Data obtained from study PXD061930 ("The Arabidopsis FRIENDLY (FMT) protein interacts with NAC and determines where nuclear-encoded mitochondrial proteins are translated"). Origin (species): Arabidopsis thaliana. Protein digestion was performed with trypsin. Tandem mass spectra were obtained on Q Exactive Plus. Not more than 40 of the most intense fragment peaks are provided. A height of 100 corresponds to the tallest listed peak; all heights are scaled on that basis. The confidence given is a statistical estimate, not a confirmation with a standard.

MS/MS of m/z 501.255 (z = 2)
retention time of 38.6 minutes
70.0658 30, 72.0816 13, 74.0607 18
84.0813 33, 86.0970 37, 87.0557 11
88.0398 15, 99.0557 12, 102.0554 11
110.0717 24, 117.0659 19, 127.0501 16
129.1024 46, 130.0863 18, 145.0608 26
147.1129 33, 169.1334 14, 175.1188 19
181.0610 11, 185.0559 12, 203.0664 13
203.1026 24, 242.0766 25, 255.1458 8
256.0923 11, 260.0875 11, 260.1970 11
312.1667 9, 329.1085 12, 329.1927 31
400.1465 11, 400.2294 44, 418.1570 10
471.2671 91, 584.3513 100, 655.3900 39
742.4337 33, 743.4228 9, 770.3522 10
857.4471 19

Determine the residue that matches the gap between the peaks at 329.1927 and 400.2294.
A difference of 71.0367 is observed; it matches alanine (A), residue mass 71.0371.

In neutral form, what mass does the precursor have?
Applying (m/z − 1.00728) × 2 yields 1000.495 Da.

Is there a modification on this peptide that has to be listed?
No reportable modification.

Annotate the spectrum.
mz,ion
175.1188,y1
329.1927,y3
400.2294,y4
471.2671,y5
584.3513,y6
655.3900,y7
857.4471,y9
145.0608,b2
260.0875,b3
418.1570,b5
255.1458,y2-NH3
312.1667,y3-NH3
127.0501,b2-H2O
242.0766,b3-H2O
329.1085,b4-H2O
400.1465,b5-H2O
117.0659,a2
185.0559,SD-H2O internal
203.0664,SD internal
70.0658,Imm-P
86.0970,Imm-L/I
88.0398,Imm-D

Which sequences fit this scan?
GSDSALAAGPR
Reliability: confident, 99%
Alternative assignments: none found

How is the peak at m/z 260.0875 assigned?
You are looking at b3 at m/z 260.0875, which corresponds to the first 3 residues (GSD), charge 1+.

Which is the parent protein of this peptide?
Ubiquitin carboxyl-terminal hydrolase-related protein (At3g47910, F4JCR3), residues 297 to 307; the same sequence is also encoded elsewhere (other genes: 4).